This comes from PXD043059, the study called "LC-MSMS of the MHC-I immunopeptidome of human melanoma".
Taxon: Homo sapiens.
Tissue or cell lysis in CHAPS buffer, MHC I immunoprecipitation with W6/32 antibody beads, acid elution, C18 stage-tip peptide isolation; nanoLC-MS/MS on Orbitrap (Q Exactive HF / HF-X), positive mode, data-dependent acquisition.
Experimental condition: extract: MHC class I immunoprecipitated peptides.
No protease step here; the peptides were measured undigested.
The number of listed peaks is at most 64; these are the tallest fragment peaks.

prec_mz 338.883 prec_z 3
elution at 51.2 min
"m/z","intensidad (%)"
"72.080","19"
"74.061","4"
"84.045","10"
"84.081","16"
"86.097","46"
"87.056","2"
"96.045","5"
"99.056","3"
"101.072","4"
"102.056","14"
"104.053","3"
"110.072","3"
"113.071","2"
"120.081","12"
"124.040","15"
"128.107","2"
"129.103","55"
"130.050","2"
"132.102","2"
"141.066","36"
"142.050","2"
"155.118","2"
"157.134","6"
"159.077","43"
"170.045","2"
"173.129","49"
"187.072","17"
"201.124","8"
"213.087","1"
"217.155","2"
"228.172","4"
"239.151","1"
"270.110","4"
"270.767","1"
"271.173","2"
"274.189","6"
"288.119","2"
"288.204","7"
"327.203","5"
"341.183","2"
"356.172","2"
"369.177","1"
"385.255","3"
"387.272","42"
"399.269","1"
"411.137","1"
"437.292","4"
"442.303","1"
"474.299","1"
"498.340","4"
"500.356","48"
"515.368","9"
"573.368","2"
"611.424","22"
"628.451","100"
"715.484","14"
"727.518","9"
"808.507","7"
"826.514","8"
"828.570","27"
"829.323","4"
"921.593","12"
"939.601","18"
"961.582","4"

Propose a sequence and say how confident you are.
GETVKIVRI (99%)

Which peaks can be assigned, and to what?
y1 132.102 | y2 288.204 | y3 387.272 | y4 500.356 | y5 628.451 | y6 727.518 | y7 828.570 | b2 187.072 | b3 288.119 | y5-NH3 611.424 | y8-H2O 939.601 | b3-H2O 270.110 | b4-H2O 369.177 | a2 159.077 | internal TV-CO 173.129 | internal TV 201.124 | internal VK 228.172 | internal TVKI 442.303 | immonium V 72.080 | immonium T 74.061 | immonium E-H2O 84.045 | immonium K-NH3 84.081 | immonium L/I 86.097 | immonium E 102.056

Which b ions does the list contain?
b2 and b3.

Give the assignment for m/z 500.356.
The m/z 500.356 peak is y4, meaning the last 4 residues (IVRI), charge 1+.

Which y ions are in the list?
y1, y2, y3, y4, y5, y6 and y7.

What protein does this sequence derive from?
Protein PALS1 (PALS1, Q8N3R9), residues 251 to 259.